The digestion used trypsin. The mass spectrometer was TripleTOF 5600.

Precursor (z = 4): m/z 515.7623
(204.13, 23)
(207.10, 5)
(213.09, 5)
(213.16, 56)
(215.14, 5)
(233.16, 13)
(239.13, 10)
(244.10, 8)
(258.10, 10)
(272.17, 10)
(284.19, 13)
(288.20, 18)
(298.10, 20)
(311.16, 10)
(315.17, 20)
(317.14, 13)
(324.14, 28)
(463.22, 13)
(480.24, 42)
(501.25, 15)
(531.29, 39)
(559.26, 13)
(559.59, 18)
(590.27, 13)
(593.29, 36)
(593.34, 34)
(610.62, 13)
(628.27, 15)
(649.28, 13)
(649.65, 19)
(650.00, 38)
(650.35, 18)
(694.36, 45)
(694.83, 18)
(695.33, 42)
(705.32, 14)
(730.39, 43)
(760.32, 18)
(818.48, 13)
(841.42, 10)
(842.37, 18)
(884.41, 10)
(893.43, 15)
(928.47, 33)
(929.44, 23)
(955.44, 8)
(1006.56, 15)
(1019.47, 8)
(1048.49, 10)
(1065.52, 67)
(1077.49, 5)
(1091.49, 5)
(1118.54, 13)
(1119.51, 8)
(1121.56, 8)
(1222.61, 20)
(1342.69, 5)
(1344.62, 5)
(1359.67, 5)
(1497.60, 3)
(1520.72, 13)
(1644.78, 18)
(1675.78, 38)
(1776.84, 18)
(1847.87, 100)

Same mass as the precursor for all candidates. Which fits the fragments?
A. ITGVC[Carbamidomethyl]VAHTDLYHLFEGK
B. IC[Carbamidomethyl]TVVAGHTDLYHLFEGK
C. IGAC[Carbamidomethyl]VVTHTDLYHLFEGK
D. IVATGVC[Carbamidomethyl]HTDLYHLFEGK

IVATGVC[Carbamidomethyl]HTDLYHLFEGK (D).

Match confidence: 99%
Explained peaks: y2 = 204.13 | b2 = 213.16 | b3 = 284.19 | y3-H2O = 315.17 | y4-NH3 = 463.22 | y4 = 480.24 | y14^3 = 559.26 | y5 = 593.34 | y17^3 = 649.65 | y6 = 730.39 | y7 = 893.43 | y9 = 1121.56 | y10 = 1222.61 | y11 = 1359.67 | y14 = 1675.78 | y15 = 1776.84 | y16 = 1847.87